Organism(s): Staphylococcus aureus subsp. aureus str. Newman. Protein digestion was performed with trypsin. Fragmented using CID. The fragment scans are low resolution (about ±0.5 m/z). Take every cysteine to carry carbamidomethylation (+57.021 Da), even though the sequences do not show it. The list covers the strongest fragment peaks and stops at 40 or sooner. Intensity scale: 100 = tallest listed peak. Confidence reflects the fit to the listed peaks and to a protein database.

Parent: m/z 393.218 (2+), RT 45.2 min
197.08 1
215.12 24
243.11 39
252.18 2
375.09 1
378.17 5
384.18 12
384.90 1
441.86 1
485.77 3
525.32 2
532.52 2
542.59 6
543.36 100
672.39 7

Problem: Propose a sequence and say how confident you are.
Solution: LEFGSPK(+8.01)
P(correct): 0.98

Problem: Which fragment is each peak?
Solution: 252.18 -> y2+; 543.36 -> y5+; 672.39 -> y6+; 243.11 -> b2+; 378.17 -> y4-H2O+; 525.32 -> y5-H2O+; 215.12 -> a2+; 384.18 -> prec-H2O++

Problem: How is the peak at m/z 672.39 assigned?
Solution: The m/z 672.39 peak is y6+, meaning the last 6 residues (EFGSPK), charge 1+.

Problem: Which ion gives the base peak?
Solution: m/z: 543.36 | Ion: y5+ | Description: the last 5 residues (FGSPK), charge 1+

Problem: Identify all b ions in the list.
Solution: b2.

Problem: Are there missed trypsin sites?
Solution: None present.